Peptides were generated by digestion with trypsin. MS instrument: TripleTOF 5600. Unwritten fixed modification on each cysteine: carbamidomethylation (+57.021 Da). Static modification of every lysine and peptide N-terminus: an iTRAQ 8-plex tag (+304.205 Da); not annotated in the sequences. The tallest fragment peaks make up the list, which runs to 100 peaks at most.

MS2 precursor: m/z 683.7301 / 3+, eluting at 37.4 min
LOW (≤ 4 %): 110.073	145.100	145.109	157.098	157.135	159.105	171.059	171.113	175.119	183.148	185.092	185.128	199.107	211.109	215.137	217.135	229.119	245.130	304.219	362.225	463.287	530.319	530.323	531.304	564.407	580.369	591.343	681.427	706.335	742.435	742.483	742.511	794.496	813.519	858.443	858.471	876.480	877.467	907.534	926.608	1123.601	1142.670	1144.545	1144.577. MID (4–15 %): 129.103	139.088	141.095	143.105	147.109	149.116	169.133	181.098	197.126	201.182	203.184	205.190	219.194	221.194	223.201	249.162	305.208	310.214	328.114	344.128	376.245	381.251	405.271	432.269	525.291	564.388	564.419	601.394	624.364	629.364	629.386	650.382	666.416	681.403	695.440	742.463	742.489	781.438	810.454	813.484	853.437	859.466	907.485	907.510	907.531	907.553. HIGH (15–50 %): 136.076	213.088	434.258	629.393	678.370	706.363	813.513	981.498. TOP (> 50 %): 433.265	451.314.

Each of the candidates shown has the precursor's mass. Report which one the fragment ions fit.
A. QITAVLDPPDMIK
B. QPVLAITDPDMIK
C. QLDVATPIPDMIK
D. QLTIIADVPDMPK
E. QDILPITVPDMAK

B, that is, QPVLAITDPDMIK. Matched fragment ions of the b and y series: 7 for A, 13 for B, 7 for C, 2 for D and 2 for E.

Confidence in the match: very high
Labelled peaks:
- int. PVL, 310.214
- int. DPD, 328.114
- int. PDM, 344.128
- int. PVLA, 381.251
- a1+, 405.271
- b1+, 433.265
- y1+, 451.314
- b2+, 530.323
- y2+, 564.407
- a3+, 601.394
- b3+, 629.393
- y3+, 695.440
- b4+, 742.483
- y4+, 810.454
- b5+, 813.513
- y5+, 907.531
- b6+, 926.608
- y7+, 1123.601
- b8+, 1142.670